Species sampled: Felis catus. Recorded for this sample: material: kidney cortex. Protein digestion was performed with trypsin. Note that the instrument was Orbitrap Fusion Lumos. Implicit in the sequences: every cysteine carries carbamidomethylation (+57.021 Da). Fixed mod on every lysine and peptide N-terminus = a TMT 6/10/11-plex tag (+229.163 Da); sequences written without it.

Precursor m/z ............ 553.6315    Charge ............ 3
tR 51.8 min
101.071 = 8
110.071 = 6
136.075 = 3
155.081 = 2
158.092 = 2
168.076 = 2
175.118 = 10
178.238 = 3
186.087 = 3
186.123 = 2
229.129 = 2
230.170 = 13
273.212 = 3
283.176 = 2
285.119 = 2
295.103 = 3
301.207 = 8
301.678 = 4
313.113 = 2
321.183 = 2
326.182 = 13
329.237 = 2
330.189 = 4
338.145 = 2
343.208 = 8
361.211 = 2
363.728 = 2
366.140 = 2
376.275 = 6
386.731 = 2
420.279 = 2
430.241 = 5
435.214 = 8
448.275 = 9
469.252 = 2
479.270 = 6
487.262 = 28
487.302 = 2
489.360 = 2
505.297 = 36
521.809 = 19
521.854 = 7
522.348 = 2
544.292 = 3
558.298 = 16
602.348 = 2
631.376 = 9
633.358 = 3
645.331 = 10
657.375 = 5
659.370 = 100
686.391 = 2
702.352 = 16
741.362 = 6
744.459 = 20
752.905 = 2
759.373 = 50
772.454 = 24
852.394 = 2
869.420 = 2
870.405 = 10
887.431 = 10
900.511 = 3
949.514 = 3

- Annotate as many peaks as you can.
  y1	175.118
y3	343.208
y4	430.241
y5	487.262
y6	558.298
y7	645.331
y8	702.352
y9	759.373
y10	887.431
b1	301.207
b2	448.275
b3	505.297
b4	602.348
b5	659.370
b6	772.454
b7	900.511
y1-NH3	158.092
y2-NH3	229.129
y3-NH3	326.182
y5-H2O	469.252
y9-H2O	741.362
y10-H2O	869.420
y10-NH3	870.405
y10-H2O^2	435.214
a1	273.212
a2	420.279
a5	631.376
a6	744.459
int GP	155.081
int QG	186.087
imm Q	101.071
intact tag	230.170

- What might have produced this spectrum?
  AFGPGLQGGSAGSPAR (99%)

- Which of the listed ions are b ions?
  b1, b2, b3, b4, b5, b6 and b7.

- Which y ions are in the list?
  y1, y3, y4, y5, y6, y7, y8, y9 and y10.

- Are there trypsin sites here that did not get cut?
  No, none.